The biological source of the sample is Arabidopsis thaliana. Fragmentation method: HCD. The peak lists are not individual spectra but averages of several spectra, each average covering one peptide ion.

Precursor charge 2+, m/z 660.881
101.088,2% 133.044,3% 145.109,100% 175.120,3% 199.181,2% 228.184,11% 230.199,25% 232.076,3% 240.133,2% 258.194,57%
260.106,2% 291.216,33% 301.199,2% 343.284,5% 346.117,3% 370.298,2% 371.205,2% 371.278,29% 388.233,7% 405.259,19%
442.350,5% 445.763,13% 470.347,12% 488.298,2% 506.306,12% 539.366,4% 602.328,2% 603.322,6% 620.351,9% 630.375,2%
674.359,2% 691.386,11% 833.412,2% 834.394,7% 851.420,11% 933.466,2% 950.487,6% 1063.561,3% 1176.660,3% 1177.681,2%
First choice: [iTRAQ4plex]-LIVC[Carbamidomethyl]ANTNK[iTRAQ4plex] (prob. 99%)
Formula: C51[13C]6H101N15[15N]2O16S; Backbone bonds with an ion: 8 of 8; Protein: Glutathione reductase, chloroplastic (EMB2360, P42770); Position in protein: 483-491; Residues the ladder does not order: none
Annotated peaks:
101.088,2%[n/a] 133.044,3%[C(cam) immonium] 145.109,100%[intact tag] 175.120,3%[n/a] 199.181,2%[n/a] 228.184,11%[n/a] 230.199,25%[a1] 232.076,3%[internal-C[Carbamidomethyl]A] 240.133,2%[n/a] 258.194,57%[b1]
260.106,2%[internal-VC[Carbamidomethyl]] 291.216,33%[y1] 301.199,2%[n/a] 343.284,5%[a2] 346.117,3%[internal-C[Carbamidomethyl]AN] 370.298,2%[n/a] 371.205,2%[n/a] 371.278,29%[b2] 388.233,7%[y2-NH3] 405.259,19%[y2]
442.350,5%[a3] 445.763,13%[n/a] 470.347,12%[b3] 488.298,2%[y3-H2O] 506.306,12%[y3] 539.366,4%[n/a] 602.328,2%[n/a] 603.322,6%[y4-NH3] 620.351,9%[y4] 630.375,2%[b4]
674.359,2%[y5-NH3] 691.386,11%[y5] 833.412,2%[y6-H2O] 834.394,7%[y6-NH3] 851.420,11%[y6] 933.466,2%[y7-NH3] 950.487,6%[y7] 1063.561,3%[n/a] 1176.660,3%[n/a] 1177.681,2%[n/a]